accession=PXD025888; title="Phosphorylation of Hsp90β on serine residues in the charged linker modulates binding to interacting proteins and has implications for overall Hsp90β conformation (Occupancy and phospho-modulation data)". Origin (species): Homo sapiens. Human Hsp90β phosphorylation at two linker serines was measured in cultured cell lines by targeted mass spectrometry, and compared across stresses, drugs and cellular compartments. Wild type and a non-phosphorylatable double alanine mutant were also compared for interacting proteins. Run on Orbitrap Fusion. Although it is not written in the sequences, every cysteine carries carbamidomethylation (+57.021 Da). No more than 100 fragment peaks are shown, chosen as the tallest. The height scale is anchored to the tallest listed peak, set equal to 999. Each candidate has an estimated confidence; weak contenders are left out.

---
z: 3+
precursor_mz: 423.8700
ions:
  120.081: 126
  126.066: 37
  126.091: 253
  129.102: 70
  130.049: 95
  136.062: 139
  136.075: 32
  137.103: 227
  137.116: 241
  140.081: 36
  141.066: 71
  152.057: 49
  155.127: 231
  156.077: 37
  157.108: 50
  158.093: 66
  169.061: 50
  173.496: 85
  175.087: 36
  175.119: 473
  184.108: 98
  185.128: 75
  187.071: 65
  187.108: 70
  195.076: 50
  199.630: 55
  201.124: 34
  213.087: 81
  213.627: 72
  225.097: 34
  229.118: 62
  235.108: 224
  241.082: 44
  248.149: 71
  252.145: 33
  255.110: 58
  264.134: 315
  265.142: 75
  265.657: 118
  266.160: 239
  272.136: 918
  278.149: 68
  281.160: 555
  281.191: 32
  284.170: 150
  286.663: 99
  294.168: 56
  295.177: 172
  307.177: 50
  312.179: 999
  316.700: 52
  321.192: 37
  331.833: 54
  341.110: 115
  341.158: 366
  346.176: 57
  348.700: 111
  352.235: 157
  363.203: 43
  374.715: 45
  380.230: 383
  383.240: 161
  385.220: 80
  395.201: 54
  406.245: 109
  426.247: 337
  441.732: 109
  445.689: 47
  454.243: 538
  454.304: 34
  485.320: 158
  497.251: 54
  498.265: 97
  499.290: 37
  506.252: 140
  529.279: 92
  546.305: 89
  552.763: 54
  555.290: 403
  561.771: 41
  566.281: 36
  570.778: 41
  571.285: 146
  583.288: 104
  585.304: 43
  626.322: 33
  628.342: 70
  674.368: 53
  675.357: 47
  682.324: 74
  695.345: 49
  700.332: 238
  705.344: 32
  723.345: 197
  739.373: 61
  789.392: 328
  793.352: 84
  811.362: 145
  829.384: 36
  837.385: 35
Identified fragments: 155.127 y1, 284.170 y2, 383.240 y3, 498.265 y4, 555.290 y5, 278.149 y5++, 626.322 y6, 445.689 y8++, 281.160 b2, 380.230 b3, 137.116 y1-H2O, 266.160 y2-H2O, 695.345 y7-H3PO4, 264.134 b2-NH3, 363.203 b3-NH3, 546.305 b5-H3PO4, 674.368 b7-H3PO4, 789.392 b8-H3PO4, 395.201 b8-H3PO4++, 352.235 a3, 265.142 b2-NH3 isotope
Rank 1: NR[Label:13C(6)15N(4)]VPS[Phospho]AGDVEK[Label:13C(6)15N(2)] 0.99
Modifications: a heavy SILAC label on R2, phosphorylation on S5 and a heavy SILAC label on K11; Chemical formula: C36[13C]12H83N10[15N]6O21P; Calculated mass: 1268.5881 Da; Matched intensity: 28%; Cleavages seen: 8 of 10; Protein match: Mitochondrial import receptor subunit TOM34 (TOMM34, Q15785); Position in protein: 182-192; Taxon: Homo sapiens; Residues the ladder does not order: N1-R2, P4-S5